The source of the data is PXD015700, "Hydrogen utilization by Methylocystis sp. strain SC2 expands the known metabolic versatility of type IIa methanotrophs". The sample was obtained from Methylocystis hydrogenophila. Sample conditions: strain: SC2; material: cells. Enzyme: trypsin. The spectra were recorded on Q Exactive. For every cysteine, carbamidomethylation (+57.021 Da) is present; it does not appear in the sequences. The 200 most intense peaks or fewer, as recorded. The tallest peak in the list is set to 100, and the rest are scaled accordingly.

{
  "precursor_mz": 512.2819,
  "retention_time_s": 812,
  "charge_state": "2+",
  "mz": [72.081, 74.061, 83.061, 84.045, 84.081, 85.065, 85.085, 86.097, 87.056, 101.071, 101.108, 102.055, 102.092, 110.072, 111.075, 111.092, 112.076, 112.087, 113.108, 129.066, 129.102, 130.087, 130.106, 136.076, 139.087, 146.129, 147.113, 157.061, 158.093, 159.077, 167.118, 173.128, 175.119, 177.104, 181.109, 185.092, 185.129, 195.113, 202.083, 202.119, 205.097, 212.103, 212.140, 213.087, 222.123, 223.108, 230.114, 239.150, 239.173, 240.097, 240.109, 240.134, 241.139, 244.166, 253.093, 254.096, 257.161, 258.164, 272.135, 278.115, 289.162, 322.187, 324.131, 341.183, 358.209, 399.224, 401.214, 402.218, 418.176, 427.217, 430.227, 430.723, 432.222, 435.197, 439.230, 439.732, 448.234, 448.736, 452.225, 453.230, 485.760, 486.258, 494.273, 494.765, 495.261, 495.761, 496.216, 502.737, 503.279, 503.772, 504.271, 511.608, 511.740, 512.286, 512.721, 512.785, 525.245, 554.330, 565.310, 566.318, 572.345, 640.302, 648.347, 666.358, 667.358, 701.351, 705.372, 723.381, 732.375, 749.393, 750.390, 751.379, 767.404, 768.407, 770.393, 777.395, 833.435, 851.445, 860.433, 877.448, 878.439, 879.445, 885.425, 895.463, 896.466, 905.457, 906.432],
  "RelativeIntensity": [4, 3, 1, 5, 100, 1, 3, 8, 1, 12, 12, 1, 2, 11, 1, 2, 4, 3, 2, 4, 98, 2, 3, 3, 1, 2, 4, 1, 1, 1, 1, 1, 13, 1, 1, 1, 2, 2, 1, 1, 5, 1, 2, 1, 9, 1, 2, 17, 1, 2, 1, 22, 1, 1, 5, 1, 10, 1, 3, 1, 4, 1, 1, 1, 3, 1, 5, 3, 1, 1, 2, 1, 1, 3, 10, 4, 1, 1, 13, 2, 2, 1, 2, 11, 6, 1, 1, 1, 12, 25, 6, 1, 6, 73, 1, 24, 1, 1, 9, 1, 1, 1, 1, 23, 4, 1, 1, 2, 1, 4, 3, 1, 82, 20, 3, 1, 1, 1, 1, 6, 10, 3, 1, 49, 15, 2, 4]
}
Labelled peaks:
175.119,y1
289.162,y2
452.225,y3
565.310,y4
666.358,y5
767.404,y6
895.463,y7
448.234,y7++
257.161,b2
358.209,b3
572.345,b5
158.093,y1-NH3
272.135,y2-NH3
435.197,y3-NH3
648.347,y5-H2O
749.393,y6-H2O
877.448,y7-H2O
878.439,y7-NH3
439.230,y7-H2O++
239.150,b2-H2O
240.134,b2-NH3
341.183,b3-NH3
554.330,b5-H2O
101.108,a1
503.279,precursor-H2O++
503.772,precursor-NH3++
512.286,precursor++
202.119,int. QT-CO
212.103,int. QT-H2O
230.114,int. QT
278.115,int. YN
74.061,imm(T)
84.045,imm(Q-NH3)
84.081,imm(K-NH3)
86.097,imm(L/I)
87.056,imm(N)
101.071,imm(Q)
112.087,imm(R-NH3)
136.076,imm(Y)
85.085,imm(K-NH3) iso1
241.139,b2-NH3 iso1
258.164,b2 iso1
439.732,y7-H2O++ iso1
448.736,y7++ iso1
453.230,y3 iso1
504.271,precursor-NH3++ iso1
512.785,precursor++ iso1
566.318,y4 iso1
667.358,y5 iso1
750.390,y6-H2O iso1
768.407,y6 iso1
879.445,y7-NH3 iso1
896.466,y7 iso1
Top hit: KQTTIYNR
Confidence in the match: uncertain, 60%
Other possibilities: KQTTLYNR [outside chance, 35%]
The I/L forms fit the peaks equally well.